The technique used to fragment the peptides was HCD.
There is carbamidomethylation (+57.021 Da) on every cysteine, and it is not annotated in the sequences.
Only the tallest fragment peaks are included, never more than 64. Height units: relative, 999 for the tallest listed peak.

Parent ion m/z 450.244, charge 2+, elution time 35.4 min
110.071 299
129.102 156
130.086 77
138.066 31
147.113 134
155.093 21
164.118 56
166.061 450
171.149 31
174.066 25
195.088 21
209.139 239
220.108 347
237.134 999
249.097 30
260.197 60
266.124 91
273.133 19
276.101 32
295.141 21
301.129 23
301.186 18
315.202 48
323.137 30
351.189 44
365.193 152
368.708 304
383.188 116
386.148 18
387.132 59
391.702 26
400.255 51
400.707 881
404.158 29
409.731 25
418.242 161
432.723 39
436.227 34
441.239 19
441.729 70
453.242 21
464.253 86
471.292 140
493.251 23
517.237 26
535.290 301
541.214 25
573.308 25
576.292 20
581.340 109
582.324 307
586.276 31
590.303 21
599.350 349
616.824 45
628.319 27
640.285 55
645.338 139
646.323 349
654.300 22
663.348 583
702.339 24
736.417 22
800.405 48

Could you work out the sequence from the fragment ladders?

A neutral mass of 898.473 Da follows from the precursor at m/z 450.244 with charge 2+.

y fragments, read from the C-terminus, starting with one water and one proton (19.018):
y1 147.113: +128.095 = K
y2 260.197: +113.084 = L/I
y4 464.253: +204.056 = tentatively G + M(+15.99), order unknown
y5 535.290: +71.037 = A
y6 663.348: +128.058 = Q
y7 800.405: +137.057 = H
Spacing between the final y ion and MH+: 99.08 = V

b ladder from the N-terminus, baseline proton = 1.007:
b2 237.134: +236.127 = tentatively H + V, order unknown
b3 365.193: +128.059 = Q
b4 436.227: +71.034 = A
b5 493.251: +57.024 = G
b6 640.285: +147.034 = M(+15.99)
Delta (MH+ - H2O - last b): 241.19 = tentatively K + L/I, order unknown

Match = VHQAGM[Oxidation]LK, mass (calc.) = 898.469 Da. Caveat: nothing in these steps tells L from I.

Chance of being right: 99%
Matched peaks:
imm. H	110.07
y1-H2O+	129.10
y1-NH3+	130.09
y1+	147.11
a2+	209.14
b2+	237.13
y2+	260.20
internal-HQ	266.12
internal-AGM[Oxidation]	276.10
b3+	365.19
y7-CH4SO++	368.71
y4-CH4SO+	400.26
y7++	400.71
internal-QAGM[Oxidation]	404.16
precursor-CH4SO++	418.24
b4+	436.23
precursor-H2O++	441.24
precursor-NH3++	441.73
y4+	464.25
y5-CH4SO+	471.29
b5+	493.25
y5+	535.29
y6-CH4SO+	599.35
b6+	640.29
y6-NH3+	646.32
y6+	663.35
y7+	800.41